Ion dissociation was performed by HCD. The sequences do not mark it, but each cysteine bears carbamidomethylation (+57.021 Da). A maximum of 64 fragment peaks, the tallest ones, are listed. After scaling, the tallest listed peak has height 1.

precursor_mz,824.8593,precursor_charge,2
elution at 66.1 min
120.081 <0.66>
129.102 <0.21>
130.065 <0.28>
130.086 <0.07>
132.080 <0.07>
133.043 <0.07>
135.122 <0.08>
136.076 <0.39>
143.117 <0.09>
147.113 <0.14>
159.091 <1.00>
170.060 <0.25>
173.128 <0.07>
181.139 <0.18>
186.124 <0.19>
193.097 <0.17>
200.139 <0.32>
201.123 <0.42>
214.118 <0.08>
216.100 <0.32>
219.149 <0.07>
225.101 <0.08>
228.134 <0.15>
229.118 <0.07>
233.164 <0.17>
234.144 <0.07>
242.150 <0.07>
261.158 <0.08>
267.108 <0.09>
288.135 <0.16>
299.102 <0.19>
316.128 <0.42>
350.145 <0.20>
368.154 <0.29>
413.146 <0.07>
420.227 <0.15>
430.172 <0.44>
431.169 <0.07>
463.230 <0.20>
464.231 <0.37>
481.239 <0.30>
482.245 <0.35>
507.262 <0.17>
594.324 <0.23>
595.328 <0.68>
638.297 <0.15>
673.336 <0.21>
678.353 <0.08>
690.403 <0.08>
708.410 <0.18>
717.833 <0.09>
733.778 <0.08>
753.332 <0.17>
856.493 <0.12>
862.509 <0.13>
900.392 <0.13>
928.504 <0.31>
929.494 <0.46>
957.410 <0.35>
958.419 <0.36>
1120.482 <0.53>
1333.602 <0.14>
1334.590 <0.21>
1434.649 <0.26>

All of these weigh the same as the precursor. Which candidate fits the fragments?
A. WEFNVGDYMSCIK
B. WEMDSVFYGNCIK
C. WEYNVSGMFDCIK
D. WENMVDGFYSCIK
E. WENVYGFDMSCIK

Choice E, WENVYGFDMSCIK.

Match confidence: 99%
Ions assigned: 120.081: imm. F; 129.102: y1-H2O; 130.086: y1-NH3; 133.043: imm. C(cam); 136.076: imm. Y; 147.113: y1; 159.091: imm. W; 288.135: a2; 316.128: b2; 413.146: b3-NH3; 420.227: y3; 430.172: b3; 507.262: y4; 638.297: y5; 753.332: y6; 900.392: y7; 957.410: y8; 958.419: y8 isotope; 1120.482: y9; 1333.602: y11